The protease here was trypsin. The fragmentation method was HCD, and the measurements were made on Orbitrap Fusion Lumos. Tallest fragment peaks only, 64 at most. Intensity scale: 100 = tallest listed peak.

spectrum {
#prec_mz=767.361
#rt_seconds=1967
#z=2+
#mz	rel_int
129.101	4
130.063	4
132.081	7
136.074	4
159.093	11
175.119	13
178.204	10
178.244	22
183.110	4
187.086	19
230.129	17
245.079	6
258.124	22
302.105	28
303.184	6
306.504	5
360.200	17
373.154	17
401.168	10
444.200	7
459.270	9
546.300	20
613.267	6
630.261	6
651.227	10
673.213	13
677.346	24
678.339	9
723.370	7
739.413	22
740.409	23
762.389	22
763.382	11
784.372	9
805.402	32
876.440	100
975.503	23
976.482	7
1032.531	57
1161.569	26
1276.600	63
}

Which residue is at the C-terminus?
Arginine, R.

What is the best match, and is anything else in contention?
AWDEGVAQMSVGQR
Estimated confidence: confident

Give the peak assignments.
175.119 → y_1 +R
360.200 → y_3 +GQ
459.270 → y_4 +V
546.300 → y_5 +S
677.346 → y_6 +M
805.402 → y_7 +Q
876.440 → y_8 +A
975.503 → y_9 +V
1032.531 → y_10 +G
1161.569 → y_11 +E
1276.600 → y_12 +D
258.124 → b_2 +AW
373.154 → b_3 +D
230.129 → a_2
245.079 → DE internal
401.168 → DEGV internal
159.093 → Imm-W

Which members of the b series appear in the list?
b2 and b3.

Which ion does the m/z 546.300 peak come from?
mz=546.300; ion=y_5; description=the last 5 residues (SVGQR), charge 1+

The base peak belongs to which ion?
The ion observed at m/z 876.440 is y_8. It represents the last 8 residues (AQMSVGQR), charge 1+.

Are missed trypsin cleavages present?
No.